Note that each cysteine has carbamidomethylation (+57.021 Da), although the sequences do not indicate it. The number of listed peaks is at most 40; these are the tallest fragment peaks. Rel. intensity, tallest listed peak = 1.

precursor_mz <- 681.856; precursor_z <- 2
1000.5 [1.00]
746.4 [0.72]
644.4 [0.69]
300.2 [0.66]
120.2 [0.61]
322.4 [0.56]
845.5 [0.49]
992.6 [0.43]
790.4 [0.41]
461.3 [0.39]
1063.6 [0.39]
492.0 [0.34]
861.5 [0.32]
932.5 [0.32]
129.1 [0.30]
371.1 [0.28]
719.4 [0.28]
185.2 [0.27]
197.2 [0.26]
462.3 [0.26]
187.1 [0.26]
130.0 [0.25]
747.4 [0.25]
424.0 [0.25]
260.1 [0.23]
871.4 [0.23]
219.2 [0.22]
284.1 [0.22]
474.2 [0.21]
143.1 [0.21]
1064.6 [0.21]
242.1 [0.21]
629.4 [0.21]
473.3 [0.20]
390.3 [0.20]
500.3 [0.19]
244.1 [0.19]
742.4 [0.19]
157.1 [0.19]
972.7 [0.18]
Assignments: 390.3 -> y_3, 461.3 -> y_4, 746.4 -> y_7, 845.5 -> y_8, 992.6 -> y_9, 1063.6 -> y_10, 187.1 -> b_2, 300.2 -> b_3, 371.1 -> b_4, 129.1 -> y_1-H2O, 629.4 -> y_6-H2O, 500.3 -> b_5-H2O, 120.2 -> F immonium, 747.4 -> y_7+i, 1064.6 -> y_10+i
Peptide call: ADIAFVVADAGWK
Conf.: firm
PTMs: none
Molecular formula: C64H95N15O18
Monoisotopic mass: 1361.6980 Da
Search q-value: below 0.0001
From protein: O-phosphoserine sulfhydrylase (cysM, A0R1X2)
Location: 287-299
Protein's organism: Mycolicibacterium smegmatis
Observed mass: 1361.697 Da
Residues the ladder does not order: A1-D2, V7-D9, G11-K13

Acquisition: The analysed material came from Mycolicibacterium smegmatis. Digest: trypsin. Source instrument: Orbitrap Fusion. Fragments were measured at unit resolution, so match them within 0.5 m/z.